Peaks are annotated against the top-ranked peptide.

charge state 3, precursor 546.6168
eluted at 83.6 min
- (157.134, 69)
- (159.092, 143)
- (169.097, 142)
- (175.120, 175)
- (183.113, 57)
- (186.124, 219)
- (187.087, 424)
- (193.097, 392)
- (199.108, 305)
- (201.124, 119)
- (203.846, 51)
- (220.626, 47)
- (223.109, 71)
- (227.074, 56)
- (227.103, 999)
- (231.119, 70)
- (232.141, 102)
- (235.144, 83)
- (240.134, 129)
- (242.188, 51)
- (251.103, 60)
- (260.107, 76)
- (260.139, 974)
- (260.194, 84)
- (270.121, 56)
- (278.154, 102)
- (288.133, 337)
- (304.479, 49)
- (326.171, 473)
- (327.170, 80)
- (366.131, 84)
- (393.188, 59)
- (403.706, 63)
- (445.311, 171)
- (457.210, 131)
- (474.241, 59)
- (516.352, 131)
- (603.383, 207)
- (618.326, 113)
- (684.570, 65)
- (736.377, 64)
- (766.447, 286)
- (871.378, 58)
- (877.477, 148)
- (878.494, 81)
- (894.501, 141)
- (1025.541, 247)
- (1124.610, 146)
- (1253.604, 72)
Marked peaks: 159.092 [W immonium], 242.188 [y2-H2O], 260.139 [a2], 260.194 [y2], 270.121 [b2-H2O], 288.133 [b2], 326.171 [PEV internal], 445.311 [y3], 457.210 [PEVM internal], 516.352 [y4], 603.383 [y5], 618.326 [y10-H2O^2], 766.447 [y6], 877.477 [y7-NH3], 894.501 [y7], 1025.541 [y8], 1124.610 [y9]
Interpretation: TWPEVMQYSAK[Carbamidomethyl]LK
Match confidence: 90%
Modified residues: carbamidomethylation on K11 | Theoretical neutral mass: 1636.8283 Da | Matched intensity: 46% | Bond coverage: 9 of 12 | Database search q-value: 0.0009 | Protein's organism: Cupriavidus metallidurans

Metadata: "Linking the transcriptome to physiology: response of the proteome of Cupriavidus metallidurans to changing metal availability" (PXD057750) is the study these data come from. The sample under study is from Cupriavidus metallidurans CH34. Sample conditions: medium: Tris-buffered mineral salt medium with sodium gluconate. The digesting enzyme was trypsin. The instrument was Orbitrap Exploris 480, and the fragmentation method was HCD.